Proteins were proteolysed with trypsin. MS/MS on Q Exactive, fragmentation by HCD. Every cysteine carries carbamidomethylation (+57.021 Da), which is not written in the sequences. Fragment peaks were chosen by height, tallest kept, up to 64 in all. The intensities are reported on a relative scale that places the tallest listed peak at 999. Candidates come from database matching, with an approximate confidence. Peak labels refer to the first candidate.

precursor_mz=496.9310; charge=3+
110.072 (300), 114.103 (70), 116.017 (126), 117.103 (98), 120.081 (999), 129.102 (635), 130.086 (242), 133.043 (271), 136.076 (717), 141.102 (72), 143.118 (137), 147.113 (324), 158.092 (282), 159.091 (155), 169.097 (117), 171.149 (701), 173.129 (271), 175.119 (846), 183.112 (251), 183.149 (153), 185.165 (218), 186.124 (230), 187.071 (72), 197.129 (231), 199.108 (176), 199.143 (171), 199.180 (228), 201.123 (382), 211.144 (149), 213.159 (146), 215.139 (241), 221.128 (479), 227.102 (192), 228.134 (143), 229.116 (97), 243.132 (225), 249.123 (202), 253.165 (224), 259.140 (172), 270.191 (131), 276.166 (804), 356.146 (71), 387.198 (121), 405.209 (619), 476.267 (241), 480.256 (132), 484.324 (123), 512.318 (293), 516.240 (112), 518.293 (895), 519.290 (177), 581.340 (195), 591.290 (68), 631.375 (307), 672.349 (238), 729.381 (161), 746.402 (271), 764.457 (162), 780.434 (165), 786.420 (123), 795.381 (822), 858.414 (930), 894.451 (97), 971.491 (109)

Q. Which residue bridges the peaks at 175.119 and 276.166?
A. Gap: 101.047 | Match: threonine (T) | Residue mass: 101.048

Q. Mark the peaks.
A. 858.414 (b7), 518.293 (y4), 175.119 (y1), 276.166 (y2), 405.209 (y3), 631.375 (y5), 512.318 (b4), 158.092 (y1-NH3), 133.043 (imm C(cam)), 746.402 (y6), 672.349 (b5), 253.165 (b2-NH3), 259.140 (y2-NH3), 729.381 (y6-NH3), 270.191 (b2), 484.324 (a4), 387.198 (y3-H2O), 971.491 (b8)

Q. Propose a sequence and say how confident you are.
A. LRLECADLLETR (high, 90%)

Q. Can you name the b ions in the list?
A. b2, b4, b5, b7 and b8.

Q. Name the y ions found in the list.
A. y1, y2, y3, y4, y5 and y6.